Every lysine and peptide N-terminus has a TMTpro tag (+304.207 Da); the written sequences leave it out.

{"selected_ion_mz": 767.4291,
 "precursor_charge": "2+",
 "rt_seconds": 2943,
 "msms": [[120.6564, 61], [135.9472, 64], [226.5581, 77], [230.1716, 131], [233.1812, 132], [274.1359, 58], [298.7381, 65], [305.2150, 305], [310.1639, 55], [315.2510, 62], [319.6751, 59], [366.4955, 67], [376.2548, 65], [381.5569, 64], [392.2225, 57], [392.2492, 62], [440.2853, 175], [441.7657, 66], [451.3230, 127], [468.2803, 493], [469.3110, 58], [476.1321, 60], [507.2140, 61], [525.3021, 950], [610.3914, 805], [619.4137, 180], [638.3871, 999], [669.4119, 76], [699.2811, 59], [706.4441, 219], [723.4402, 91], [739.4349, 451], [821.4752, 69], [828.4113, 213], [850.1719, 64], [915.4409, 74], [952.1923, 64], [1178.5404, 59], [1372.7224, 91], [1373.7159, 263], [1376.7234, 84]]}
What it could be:
  SSYADSPAK	90%
Modifications: only the fixed ones; Formula: C55[13C]14H110N12[15N]4O22; Calculated monoisotopic mass: 1532.8332 Da; Share of listed intensity explained: 17%; Backbone bonds with an ion: 5 of 8; Source protein: Protein unc-13 homolog C (Unc13c, Q8K0T7); Position in protein: 461-469; Organism: Mus musculus; Precursor neutral mass: 1532.844 Da
Ion assignments:
- tag ion, 305.2150
- y4, 706.4441
- b5, 828.4113
- y3, 619.4137
- y1, 451.3230
- b6, 915.4409
- y5, 821.4752
- b1, 392.2492

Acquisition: The sample was sourced from Mus musculus. The sample: run type: fraction series; material: hippocampus; fraction: 40. Enzyme: trypsin. Fragmentation was carried out by HCD, with Orbitrap Exploris 480 as the instrument.